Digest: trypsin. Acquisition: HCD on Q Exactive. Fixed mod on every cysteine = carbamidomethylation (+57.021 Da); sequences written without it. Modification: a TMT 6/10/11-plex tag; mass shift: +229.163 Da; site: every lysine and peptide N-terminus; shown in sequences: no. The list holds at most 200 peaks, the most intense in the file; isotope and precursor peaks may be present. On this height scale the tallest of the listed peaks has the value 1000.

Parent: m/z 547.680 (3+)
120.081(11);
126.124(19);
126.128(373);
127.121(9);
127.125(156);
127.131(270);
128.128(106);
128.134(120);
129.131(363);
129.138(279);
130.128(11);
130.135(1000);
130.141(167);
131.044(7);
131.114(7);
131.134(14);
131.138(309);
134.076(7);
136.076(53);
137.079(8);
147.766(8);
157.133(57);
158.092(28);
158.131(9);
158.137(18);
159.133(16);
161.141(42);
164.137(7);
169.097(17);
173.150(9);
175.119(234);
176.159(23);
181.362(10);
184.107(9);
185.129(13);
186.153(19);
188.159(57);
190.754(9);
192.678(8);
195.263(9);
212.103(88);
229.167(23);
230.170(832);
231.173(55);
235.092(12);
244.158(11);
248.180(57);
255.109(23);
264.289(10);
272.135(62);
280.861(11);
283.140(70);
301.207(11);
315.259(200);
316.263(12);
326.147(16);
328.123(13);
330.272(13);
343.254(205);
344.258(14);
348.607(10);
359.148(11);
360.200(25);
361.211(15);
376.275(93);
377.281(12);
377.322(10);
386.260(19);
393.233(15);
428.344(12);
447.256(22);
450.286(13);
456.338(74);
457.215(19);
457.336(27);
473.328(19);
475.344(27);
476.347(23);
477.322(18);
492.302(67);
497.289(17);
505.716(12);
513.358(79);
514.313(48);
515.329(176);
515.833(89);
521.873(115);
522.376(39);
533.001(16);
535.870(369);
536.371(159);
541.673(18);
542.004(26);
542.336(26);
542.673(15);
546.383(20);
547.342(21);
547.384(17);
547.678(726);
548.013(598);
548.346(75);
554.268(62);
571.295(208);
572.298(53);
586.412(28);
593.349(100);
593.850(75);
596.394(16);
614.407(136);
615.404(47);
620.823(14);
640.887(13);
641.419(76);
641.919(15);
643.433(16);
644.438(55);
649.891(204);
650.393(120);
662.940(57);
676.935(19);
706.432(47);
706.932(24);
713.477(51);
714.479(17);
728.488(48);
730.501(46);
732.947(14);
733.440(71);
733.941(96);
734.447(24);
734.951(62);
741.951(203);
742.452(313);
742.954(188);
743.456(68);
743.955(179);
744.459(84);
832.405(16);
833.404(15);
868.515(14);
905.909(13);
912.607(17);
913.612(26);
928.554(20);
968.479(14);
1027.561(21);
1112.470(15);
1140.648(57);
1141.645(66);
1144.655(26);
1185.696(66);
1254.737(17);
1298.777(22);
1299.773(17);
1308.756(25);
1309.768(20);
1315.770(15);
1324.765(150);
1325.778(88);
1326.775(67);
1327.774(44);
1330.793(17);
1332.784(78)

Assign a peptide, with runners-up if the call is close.
ILGTVKPNANR
Posterior probability: 99%

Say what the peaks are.
130.135 reporter
230.170 whole tag
547.678 parent^3
548.013 parent^3+i
126.128 reporter
535.870 b6^2
129.131 reporter
131.138 reporter
129.138 reporter
127.131 reporter
175.119 y1
571.295 y5
343.254 b1
649.891 y10^2
315.259 a1
130.141 reporter
536.371 b6^2+i
127.125 reporter
614.407 b4
650.393 y10^2+i
128.134 reporter
128.128 reporter
593.349 y9^2
513.358 b3
641.419 b8^2
548.346 parent^3+2i
593.850 y9^2+i
456.338 b2
283.140 int. PNA
1185.696 y9
554.268 y5-NH3
272.135 y2-NH3
231.173 whole tag+i
572.298 y5+i
713.477 b5
514.313 y7^2
615.404 int. GTVK
158.092 y1-NH3
586.412 a4
542.336 parent-NH3^3+i
542.004 parent-NH3^3
360.200 y3
1298.777 y10
928.554 y6
676.935 b9^2
457.215 y4-NH3
126.124 reporter
541.673 parent-H2O^3
1299.773 y10+i
714.479 b5+i
596.394 b4-H2O
641.919 b8^2+i
542.673 parent-NH3^3+2i
344.258 b1+i
131.134 reporter
640.887 y10-H2O^2
428.344 a2
316.263 a1+i
130.128 reporter
127.121 reporter

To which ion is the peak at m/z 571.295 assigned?
The signal at m/z 571.295 corresponds to y5, namely the last 5 residues (PNANR), charge 1+.

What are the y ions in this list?
y1, y3, y5, y6, y7, y9 and y10.

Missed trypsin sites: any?
There are none.

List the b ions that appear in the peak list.
b1, b2, b3, b4, b5, b6, b8 and b9.